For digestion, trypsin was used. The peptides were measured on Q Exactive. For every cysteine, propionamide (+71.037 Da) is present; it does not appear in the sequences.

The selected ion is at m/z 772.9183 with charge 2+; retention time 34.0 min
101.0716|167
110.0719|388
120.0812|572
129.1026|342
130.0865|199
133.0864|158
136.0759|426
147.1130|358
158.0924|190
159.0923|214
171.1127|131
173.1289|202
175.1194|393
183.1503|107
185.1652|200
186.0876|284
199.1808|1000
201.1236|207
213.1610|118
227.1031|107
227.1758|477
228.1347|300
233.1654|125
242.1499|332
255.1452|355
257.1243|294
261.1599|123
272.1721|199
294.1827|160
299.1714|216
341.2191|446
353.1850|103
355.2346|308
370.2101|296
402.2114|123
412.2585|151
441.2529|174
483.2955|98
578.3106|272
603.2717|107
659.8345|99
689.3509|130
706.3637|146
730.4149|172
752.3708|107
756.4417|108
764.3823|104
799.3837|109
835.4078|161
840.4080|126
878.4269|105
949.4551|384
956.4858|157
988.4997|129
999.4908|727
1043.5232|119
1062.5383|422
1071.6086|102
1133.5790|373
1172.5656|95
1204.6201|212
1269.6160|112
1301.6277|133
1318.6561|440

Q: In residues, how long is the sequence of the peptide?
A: 13 residues.

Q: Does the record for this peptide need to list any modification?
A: No.

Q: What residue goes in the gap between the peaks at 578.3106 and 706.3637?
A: The gap amounts to 128.0531; the matching residue is glutamine (Q) at residue mass 128.0586.

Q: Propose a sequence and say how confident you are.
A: IINAALNEQHFFK
Match probability: 99%
Alternatives: none found

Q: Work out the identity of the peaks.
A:
* 101.0716 = immonium Q
* 110.0719 = immonium H
* 120.0812 = immonium F
* 129.1026 = y1-H2O
* 130.0865 = y1-NH3
* 147.1130 = y1
* 158.0924 = NA-CO internal
* 186.0876 = NA internal
* 199.1808 = a2
* 227.1758 = b2
* 228.1347 = IN internal
* 257.1243 = NAA internal
* 294.1827 = y2
* 299.1714 = INA internal
* 341.2191 = b3
* 370.2101 = INAA internal
* 412.2585 = b4
* 441.2529 = y3
* 483.2955 = b5
* 578.3106 = y4
* 659.8345 = y11²⁺
* 689.3509 = y5-NH3
* 706.3637 = y5
* 835.4078 = y6
* 949.4551 = y7
* 1062.5383 = y8
* 1133.5790 = y9
* 1204.6201 = y10
* 1301.6277 = y11-NH3
* 1318.6561 = y11

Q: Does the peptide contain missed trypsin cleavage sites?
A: No, none.

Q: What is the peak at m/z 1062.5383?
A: m/z 1062.5383 = y8; the last 8 residues (LNEQHFFK), charge 1+.